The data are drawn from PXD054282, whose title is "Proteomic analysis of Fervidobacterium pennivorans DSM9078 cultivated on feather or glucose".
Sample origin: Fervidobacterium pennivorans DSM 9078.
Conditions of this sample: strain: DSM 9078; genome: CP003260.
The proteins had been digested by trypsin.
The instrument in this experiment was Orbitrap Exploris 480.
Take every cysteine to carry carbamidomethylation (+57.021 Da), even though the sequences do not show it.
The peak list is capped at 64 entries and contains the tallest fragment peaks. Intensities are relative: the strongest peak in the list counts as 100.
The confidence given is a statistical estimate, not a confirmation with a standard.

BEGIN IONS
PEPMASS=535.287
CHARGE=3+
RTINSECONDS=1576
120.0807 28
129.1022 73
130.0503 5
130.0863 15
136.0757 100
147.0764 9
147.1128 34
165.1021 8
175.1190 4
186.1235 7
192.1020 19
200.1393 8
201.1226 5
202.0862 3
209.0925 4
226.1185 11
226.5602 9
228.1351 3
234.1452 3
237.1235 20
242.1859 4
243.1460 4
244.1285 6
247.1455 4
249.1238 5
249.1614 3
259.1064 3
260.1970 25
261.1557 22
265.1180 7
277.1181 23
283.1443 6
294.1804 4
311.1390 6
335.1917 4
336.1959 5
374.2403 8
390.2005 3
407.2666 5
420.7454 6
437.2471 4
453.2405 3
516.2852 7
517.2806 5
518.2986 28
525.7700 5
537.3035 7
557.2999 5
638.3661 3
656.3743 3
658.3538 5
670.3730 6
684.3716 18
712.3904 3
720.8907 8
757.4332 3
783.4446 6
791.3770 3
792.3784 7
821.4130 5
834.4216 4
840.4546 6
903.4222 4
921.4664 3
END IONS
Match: YTGKENKVFYINK (99%)
Modifications: none
Formula: C75H114N18O21
Intensity explained: 60%
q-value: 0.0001
Protein: M18 family aminopeptidase (Ferpe_0782, H9UBK6)
Organism: Fervidobacterium pennivorans
Order not fixed by the main ion series: G3-K7
Peak identities:
Imm-F 120.0807
y(1)-H2O 129.1022
y(1)-NH3 130.0863
Imm-Y 136.0757
y(1) 147.1128
int. GK 186.1235
int. IN-CO 200.1393
int. IN 228.1351
a(2) 237.1235
y(2)-H2O 243.1460
y(2)-NH3 244.1285
int. VF 247.1455
y(2) 261.1557
b(2) 265.1180
int. FY-CO 283.1443
int. FY 311.1390
y(3) 374.2403
b(9)-NH3++ 525.7700
y(4) 537.3035
y(11)++ 670.3730
y(5) 684.3716
y(12)++ 720.8907
y(6) 783.4446
b(7) 821.4130